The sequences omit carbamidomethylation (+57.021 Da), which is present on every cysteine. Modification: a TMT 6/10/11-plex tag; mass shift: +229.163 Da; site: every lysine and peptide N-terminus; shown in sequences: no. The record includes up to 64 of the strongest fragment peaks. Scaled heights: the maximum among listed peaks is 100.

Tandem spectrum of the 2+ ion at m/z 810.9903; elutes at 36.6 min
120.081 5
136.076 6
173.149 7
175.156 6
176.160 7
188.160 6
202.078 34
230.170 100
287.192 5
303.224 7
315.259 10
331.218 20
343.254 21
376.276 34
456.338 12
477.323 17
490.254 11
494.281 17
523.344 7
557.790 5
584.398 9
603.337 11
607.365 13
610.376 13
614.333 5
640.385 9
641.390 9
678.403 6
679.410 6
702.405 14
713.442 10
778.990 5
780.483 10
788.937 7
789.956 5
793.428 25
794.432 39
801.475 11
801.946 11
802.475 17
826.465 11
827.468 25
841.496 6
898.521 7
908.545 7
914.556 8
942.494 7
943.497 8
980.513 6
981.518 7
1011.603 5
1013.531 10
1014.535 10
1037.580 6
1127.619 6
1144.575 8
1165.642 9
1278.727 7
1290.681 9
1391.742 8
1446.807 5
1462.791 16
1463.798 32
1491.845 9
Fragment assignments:
| m/z | ion |
|---|---|
| 120.081 | F immonium |
| 230.170 | whole tag |
| 315.259 | a1 |
| 343.254 | b1 |
| 376.276 | y1 |
| 456.338 | b2 |
| 523.344 | y2 |
| 584.398 | b3 |
| 610.376 | y3 |
| 713.442 | b4 |
| 780.483 | y5 |
| 802.475 | parent-NH3^2 |
| 841.496 | b5 |
| 898.521 | b6 |
| 908.545 | y6 |
| 1011.603 | b7 |
| 1037.580 | y7 |
| 1165.642 | y8 |
| 1278.727 | y9 |
Best hit: LLQEQGLSFK
Estimated probability: 99%
Alternatives: none
Modifications: only the fixed ones | Calculated mass: 1619.9652 Da | Backbone bonds with an ion: 9 of 9 | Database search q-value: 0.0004 | Order not shown by the fragments: none

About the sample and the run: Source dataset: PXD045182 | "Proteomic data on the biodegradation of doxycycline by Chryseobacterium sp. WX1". The biological source of the sample is Chryseobacterium sp. P567. Conditions of this sample: strain: WX1; material: cells; time: 24 h; medium: doxycycline degradation medium. Proteolysis was carried out with trypsin. Fragmentation was carried out by HCD, with Orbitrap Exploris 480 as the instrument.